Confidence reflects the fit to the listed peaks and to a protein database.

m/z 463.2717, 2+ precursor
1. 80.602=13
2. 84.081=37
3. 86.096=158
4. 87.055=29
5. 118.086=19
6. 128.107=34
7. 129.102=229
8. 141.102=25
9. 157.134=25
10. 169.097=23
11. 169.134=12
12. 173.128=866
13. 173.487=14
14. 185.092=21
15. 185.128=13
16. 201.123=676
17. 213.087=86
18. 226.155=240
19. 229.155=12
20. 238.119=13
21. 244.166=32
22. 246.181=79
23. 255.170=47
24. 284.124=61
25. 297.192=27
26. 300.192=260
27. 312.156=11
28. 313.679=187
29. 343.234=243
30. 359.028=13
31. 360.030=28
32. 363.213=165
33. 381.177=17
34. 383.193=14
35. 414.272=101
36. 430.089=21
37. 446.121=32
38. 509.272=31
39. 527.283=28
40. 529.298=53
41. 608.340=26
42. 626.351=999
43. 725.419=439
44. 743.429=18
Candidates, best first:
1. SIVPDAPKV (prob. 99%)
Elemental formula: C42H72N10O13; Precursor error: +0.9 ppm; Source protein: Hemicentin-1 (HMCN1, Q96RW7); Location: 425-433; Protein's organism: Homo sapiens; Observed mass: 924.529 Da; Order not shown by the fragments: S1-I2
Explained peaks: {"K-17 immonium": 84.081, "L/I immonium": 86.096, "y1": 118.086, "internal AP-28": 141.102, "internal AP": 169.097, "a2": 173.128, "internal PD-28": 185.092, "b2": 201.123, "internal PD": 213.087, "internal PK": 226.155, "y2-17": 229.155, "y2": 246.181, "internal PDA": 284.124, "internal APK": 297.192, "b3": 300.192, "internal VPD": 312.156, "y6(2+)": 313.679, "y3": 343.234, "y7(2+)": 363.213, "internal PDAP": 381.177, "internal VPDA": 383.193, "y4": 414.272, "internal PDAPK": 509.272, "y5": 529.298, "y6-18": 608.340, "y6": 626.351, "y7": 725.419}

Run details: Sample source (organism): Homo sapiens. Recorded for this sample: run type: fraction series; strain: SK-N-MC expressing HLA-A*02:01; material: cells; health: Ewing sarcoma; treatment: interferon gamma; dose: 100 IU/mL; time: 24 h; extract: HLA class I peptides (bb7.2 immunoprecipitation); fraction: 6. Undigested sample; no protease applied. Recorded with HCD fragmentation (instrument: Orbitrap Fusion).